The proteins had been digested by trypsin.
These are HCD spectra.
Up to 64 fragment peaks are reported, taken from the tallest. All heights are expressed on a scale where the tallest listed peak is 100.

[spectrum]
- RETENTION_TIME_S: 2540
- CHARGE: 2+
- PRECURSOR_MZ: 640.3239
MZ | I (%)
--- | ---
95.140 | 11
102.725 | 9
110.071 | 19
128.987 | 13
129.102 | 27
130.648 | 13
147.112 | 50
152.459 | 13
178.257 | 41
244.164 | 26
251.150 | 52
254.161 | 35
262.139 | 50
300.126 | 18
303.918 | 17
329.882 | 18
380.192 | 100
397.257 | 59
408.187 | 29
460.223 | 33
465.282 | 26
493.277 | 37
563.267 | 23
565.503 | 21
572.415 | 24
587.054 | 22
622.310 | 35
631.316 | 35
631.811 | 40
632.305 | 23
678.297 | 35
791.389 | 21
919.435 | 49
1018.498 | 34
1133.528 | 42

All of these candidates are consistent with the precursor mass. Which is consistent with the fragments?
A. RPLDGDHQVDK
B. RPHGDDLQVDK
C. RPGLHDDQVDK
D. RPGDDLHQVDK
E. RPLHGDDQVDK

B, that is, RPHGDDLQVDK. Looking at matched b and y ions, we get 8 for A, 10 for B, 8 for C, 8 for D and 8 for E.

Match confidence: 99%
Peak assignments: 110.07 is imm H, 129.10 is y1-H2O, 147.11 is y1, 254.16 is b2, 262.14 is y2, 408.19 is y7-NH3^2+, 460.22 is b8^2+, 563.27 is b5, 631.32 is parent-H2O^2+, 631.81 is parent-NH3^2+, 678.30 is b6, 791.39 is b7, 919.44 is b8, 1018.50 is b9, 1133.53 is b10